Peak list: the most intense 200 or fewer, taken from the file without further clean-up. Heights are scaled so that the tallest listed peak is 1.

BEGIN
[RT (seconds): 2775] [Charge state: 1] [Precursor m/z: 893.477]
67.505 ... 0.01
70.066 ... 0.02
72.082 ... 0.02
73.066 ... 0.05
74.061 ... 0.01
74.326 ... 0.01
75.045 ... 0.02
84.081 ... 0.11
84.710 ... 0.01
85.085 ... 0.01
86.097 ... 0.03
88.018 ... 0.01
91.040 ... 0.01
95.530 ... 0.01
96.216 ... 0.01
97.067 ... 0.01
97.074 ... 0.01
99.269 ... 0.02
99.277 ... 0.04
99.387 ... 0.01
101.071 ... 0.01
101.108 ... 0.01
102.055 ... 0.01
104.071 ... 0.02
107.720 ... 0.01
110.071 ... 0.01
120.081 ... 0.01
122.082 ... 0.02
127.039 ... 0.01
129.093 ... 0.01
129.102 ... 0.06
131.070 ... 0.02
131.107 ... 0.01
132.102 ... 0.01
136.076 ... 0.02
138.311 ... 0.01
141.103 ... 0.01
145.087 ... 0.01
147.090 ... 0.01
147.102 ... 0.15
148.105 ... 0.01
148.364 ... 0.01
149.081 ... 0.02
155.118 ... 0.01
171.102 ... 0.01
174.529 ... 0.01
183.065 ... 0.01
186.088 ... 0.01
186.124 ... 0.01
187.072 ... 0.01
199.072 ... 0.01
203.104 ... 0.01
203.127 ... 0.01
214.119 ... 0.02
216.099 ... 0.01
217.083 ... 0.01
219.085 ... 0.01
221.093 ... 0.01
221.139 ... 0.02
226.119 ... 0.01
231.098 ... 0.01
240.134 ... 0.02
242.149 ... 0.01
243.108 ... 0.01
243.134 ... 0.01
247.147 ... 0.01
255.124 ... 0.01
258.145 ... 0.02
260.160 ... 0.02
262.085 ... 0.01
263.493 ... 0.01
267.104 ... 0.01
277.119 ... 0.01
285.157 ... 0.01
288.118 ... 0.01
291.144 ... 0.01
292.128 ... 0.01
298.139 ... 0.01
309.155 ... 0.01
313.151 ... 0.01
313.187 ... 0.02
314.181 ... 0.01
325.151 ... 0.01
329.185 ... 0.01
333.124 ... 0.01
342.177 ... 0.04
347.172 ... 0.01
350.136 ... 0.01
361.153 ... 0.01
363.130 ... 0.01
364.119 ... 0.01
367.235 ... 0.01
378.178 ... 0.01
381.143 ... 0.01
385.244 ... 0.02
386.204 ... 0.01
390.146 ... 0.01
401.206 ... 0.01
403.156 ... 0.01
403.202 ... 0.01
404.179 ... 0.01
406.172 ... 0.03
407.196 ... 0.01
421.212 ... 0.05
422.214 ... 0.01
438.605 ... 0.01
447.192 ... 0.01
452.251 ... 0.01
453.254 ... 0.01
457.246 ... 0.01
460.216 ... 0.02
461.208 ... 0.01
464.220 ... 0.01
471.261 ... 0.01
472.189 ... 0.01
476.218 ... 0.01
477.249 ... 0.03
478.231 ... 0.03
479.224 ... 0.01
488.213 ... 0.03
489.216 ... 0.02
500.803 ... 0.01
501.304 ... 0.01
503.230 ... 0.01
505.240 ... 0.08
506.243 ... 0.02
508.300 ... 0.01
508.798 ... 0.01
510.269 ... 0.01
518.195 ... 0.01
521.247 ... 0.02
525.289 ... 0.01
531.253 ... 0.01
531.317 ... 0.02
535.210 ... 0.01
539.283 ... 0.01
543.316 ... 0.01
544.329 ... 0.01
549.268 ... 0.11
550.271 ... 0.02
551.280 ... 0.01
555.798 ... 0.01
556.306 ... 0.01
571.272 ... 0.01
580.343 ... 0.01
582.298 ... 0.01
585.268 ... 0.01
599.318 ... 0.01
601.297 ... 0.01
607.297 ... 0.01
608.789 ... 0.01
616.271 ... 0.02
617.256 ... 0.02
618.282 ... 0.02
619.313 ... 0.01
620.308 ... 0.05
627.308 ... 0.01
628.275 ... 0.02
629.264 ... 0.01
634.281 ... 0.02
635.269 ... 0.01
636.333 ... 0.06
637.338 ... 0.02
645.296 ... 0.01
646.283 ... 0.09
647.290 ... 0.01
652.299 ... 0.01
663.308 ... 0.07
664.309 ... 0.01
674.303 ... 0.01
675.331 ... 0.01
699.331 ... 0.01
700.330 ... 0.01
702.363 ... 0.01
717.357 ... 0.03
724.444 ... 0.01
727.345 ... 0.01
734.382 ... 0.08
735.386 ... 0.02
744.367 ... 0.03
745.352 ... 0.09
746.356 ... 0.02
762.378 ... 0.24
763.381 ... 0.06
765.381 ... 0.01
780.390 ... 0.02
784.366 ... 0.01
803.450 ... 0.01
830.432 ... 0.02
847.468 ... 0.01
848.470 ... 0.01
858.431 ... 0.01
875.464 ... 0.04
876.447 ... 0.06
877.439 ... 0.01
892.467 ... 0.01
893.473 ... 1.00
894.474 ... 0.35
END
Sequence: KEYGANVL (0.99)
Matched intensity: 63%
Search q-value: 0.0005
Organism: Homo sapiens
Measured neutral mass: 892.470 Da
Peaks accounted for:
* 72.082 = V immonium
* 84.081 = K-NH3 immonium
* 85.085 = K-NH3 immonium iso1
* 86.097 = L/I immonium
* 101.108 = a1
* 102.055 = E immonium
* 132.102 = y1
* 136.076 = Y immonium
* 243.108 = internal-GAN
* 258.145 = b2
* 285.157 = internal-ANV
* 292.128 = internal-YGA
* 342.177 = internal-GANV
* 350.136 = internal-EYG
* 406.172 = internal-YGAN
* 421.212 = b3
* 422.214 = b3 iso1
* 460.216 = b4-H2O
* 461.208 = b4-NH3
* 478.231 = b4
* 531.253 = b5-H2O
* 549.268 = b5
* 550.271 = b5 iso1
* 619.313 = y6-NH3
* 636.333 = y6
* 637.338 = y6 iso1
* 645.296 = b6-H2O
* 646.283 = b6-NH3
* 647.290 = b6-NH3 iso1
* 663.308 = b6
* 664.309 = b6 iso1
* 734.382 = a7
* 735.386 = a7 iso1
* 744.367 = b7-H2O
* 745.352 = b7-NH3
* 746.356 = b7-NH3 iso1
* 762.378 = b7
* 763.381 = b7 iso1
* 765.381 = y7
* 875.464 = parent-H2O
* 876.447 = parent-NH3
* 893.473 = parent
* 894.474 = parent iso1

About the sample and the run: The biological material was derived from Homo sapiens. No protease digestion was performed before the peptides were measured. MS instrument: Q Exactive | fragmentation: HCD.